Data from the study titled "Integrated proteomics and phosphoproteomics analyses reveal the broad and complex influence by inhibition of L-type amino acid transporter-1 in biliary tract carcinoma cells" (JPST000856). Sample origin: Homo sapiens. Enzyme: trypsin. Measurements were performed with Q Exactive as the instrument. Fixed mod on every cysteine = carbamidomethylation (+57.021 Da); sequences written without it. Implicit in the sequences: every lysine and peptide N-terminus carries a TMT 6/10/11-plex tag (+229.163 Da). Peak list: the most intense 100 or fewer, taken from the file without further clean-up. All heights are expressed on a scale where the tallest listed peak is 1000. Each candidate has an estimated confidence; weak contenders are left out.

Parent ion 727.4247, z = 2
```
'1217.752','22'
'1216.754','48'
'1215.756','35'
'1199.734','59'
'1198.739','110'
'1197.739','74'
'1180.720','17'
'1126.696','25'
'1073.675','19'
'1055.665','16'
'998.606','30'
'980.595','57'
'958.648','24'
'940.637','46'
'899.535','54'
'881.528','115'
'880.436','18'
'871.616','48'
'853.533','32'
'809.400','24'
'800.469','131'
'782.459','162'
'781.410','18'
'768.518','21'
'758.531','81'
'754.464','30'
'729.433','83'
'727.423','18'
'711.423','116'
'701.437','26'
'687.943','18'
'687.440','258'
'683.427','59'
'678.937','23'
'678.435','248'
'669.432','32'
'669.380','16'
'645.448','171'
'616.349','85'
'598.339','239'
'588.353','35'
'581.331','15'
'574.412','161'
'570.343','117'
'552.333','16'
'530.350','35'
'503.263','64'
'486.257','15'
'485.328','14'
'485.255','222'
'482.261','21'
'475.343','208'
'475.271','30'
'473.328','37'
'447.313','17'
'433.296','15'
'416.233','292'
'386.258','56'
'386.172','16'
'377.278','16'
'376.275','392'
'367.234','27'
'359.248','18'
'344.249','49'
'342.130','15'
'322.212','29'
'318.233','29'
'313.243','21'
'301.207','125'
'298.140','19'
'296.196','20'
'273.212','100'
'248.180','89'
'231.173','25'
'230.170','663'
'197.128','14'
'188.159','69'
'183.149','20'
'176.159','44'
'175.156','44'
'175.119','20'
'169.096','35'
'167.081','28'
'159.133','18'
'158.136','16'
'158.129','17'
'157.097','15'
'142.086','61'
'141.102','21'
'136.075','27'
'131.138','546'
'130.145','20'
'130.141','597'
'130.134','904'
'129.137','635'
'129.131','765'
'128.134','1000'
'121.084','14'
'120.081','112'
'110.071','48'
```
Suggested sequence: ADS(ph)LLAVVK - 0.99
Mods: phosphorylation on S3
Formula: C57[13C]8H115N12[15N]2O20P
Mass error: -0.7 ppm
Intensity explained: 75%
Bond coverage: 8 of 8
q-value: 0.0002
Stretches of unproven order: none
Peak identities: 376.275 (y1), 475.343 (y2), 574.412 (y3), 645.448 (y4), 758.531 (y5), 871.616 (y6), 301.207 (b1), 416.233 (b2), 809.400 (b5), 880.436 (b6), 359.248 (y1-NH3), 940.637 (y7-H3PO4), 1055.665 (y8-H3PO4), 485.255 (b3-H3PO4), 598.339 (b4-H3PO4), 711.423 (b5-H3PO4), 782.459 (b6-H3PO4), 881.528 (b7-H3PO4), 980.595 (b8-H3PO4), 273.212 (a1), 781.410 (a5), 678.435 (p-H3PO4++), 727.423 (p++), 230.170 (cleaved tag), 128.134 (reporter ion), 129.131 (reporter ion), 129.137 (reporter ion), 130.134 (reporter ion), 130.141 (reporter ion), 130.145 (reporter ion), 131.138 (reporter ion), 231.173 (cleaved tag iso1), 377.278 (y1 iso1), 486.257 (b3-H3PO4 iso1), 678.937 (p-H3PO4++ iso1)